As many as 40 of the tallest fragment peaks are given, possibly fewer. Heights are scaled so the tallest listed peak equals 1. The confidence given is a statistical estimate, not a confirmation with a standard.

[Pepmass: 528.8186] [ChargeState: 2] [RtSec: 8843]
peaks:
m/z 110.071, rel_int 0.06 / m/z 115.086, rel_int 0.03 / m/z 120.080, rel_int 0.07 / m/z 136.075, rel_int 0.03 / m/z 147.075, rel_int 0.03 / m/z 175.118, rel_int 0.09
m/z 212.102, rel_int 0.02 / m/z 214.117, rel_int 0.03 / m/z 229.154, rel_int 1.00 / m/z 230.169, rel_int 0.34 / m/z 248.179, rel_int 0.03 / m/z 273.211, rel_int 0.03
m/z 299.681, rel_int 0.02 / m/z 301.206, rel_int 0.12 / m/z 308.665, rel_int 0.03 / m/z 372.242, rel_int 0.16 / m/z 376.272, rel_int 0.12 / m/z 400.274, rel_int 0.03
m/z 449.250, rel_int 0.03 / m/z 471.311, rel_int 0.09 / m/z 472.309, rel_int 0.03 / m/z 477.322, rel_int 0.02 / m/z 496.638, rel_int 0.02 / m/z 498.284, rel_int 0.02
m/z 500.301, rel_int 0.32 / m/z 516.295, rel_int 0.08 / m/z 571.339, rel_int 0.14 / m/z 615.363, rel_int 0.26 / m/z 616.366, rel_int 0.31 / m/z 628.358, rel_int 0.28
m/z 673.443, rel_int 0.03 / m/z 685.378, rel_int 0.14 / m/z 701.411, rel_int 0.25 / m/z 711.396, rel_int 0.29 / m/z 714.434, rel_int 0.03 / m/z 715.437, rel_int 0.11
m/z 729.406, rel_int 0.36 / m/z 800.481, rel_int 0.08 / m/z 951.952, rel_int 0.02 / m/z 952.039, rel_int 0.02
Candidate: [+229.1629]-AAQAGTVPL
Certainty: confident, 99%
Chemical formula: C44[13C]4H82N11[15N]O14
Calculated monoisotopic mass: 1055.6178 Da
Error: +4.6 ppm
Matched intensity: 67%
Bonds covered: 7 of 8
Protein's organism: Chlamydomonas reinhardtii
Fragment annotation: y2 at 229.15; y7 at 685.38; b1 at 301.21; b2 at 372.24; b3 at 500.30; b4 at 571.34; b5 at 628.36; b6 at 729.41; b6-H2O at 711.40; a1 at 273.21; a3 at 472.31; a6 at 701.41; tag ion at 230.17

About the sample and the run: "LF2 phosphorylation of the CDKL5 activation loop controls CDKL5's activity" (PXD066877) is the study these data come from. Sample organism: Chlamydomonas reinhardtii. Sample conditions: method: TMT 6-plex, Q Exactive Plus. Protein cleavage by trypsin. The peptide ions were fragmented by HCD.